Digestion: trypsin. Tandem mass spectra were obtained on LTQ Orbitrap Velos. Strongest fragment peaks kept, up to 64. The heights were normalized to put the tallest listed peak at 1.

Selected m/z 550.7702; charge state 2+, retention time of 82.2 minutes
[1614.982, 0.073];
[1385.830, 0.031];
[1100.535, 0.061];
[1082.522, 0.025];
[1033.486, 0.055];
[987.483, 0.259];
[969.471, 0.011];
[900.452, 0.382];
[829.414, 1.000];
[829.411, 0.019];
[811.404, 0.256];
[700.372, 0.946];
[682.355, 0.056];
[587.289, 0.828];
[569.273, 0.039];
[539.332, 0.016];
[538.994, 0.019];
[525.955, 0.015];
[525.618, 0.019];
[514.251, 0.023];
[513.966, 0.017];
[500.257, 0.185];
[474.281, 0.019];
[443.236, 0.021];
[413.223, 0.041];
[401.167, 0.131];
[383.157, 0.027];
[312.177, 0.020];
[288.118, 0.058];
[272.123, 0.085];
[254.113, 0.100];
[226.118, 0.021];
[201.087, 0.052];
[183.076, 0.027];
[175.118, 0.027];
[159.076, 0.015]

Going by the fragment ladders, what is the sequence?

The precursor ion (m/z 550.7702, charge 2+) has a neutral mass of 1099.526 Da.

y ions read from the C-terminal end; the starting point is water plus a proton (19.018):
y1 175.118: +156.100 = R
y2 312.177: +137.059 = H
y3 413.223: +101.046 = T
y4 500.257: +87.034 = S
y5 587.289: +87.032 = S
y6 700.372: +113.083 = L/I
y7 829.414: +129.042 = E
y8 900.452: +71.038 = A
y9 987.483: +87.031 = S
Subtracting the last y ion from MH+: 113.05 = A with the terminal +42.01

We read the b series from the N-terminus, starting from a proton (1.007):
b2 201.087: +200.080 = a gap that fits A + E (order open)
b3 272.123: +71.036 = A
b4 401.167: +129.044 = E
b5 514.251: +113.084 = L/I

Sequence matched: (+42.01)-ASAELSSTHR (theoretical mass 1099.526 Da). Note that the steps do not separate L from I.

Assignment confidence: confident
Labelled peaks: y7 (829.414), y6 (700.372), y5 (587.289), y8 (900.452), y9 (987.483), y7-H2O (811.404), y4 (500.257), b4 (401.167), b3-H2O (254.113), b3 (272.123), prec (1100.535), internal SAE (288.118), y6-H2O (682.355), b2 (201.087), y3 (413.223), y5-H2O (569.273), b2-H2O (183.076), b4-H2O (383.157), y1 (175.118), b5 (514.251), y2 (312.177), internal SA (159.076), y9-H2O (969.471)